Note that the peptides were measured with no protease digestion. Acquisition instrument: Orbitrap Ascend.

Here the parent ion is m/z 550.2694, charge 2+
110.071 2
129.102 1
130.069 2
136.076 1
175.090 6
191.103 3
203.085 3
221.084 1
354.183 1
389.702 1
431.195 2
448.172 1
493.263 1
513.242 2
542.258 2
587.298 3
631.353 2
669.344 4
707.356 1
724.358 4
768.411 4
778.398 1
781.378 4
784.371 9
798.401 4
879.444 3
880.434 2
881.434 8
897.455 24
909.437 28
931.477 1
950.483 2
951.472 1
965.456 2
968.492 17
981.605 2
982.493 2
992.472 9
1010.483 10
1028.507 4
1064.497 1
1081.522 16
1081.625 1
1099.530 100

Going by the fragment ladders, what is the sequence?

The 2+ precursor ion, m/z 550.2694, has neutral mass 1098.524 Da.

Reading from the C-terminal end, the y series starts at water plus a proton (19.018):
y2 191.103: +172.085 = possibly A + T
y(n) 513.242: +322.139 = unidentified residues
y(n) 669.344: +156.102 = R
y(n) 784.371: +115.027 = D
y(n) 897.455: +113.084 = L/I
y(n) 968.492: +71.037 = A
Last y ion to whole peptide (MH+): 131.04 = M

The b series goes from the N-terminus, and its starting value is a proton (1.007):
b2 203.085: +202.078 = possibly A + M, or C + V, or D + S, or T + T
b4 431.195: +228.110 = possibly D + L/I, or E + V, or M + P
b5 587.298: +156.103 = R
b6 724.358: +137.060 = H
b7 781.378: +57.020 = G
b8 909.437: +128.059 = Q
b9 1010.483: +101.046 = T
Step from the final b ion to the whole peptide (MH+ - H2O): 71.04 = A

The peptide assignment is MALDRHGQTA, for which the calculated mass is 1098.524 Da. Caveat: nothing in these steps tells L from I.

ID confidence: 0.99
Assignments: imm. H at 110.071, a2 at 175.090, y2 at 191.103, b2 at 203.085, b4 at 431.195, y5 at 513.242, b5 at 587.298, y6 at 669.344, b6 at 724.358, b7 at 781.378, y7 at 784.371, y8-18 at 879.444, y8-17 at 880.434, y8 at 897.455, b8 at 909.437, y9-18 at 950.483, y9-17 at 951.472, y9 at 968.492, a9 at 982.493, b9-18 at 992.472, b9 at 1010.483, parent at 1099.530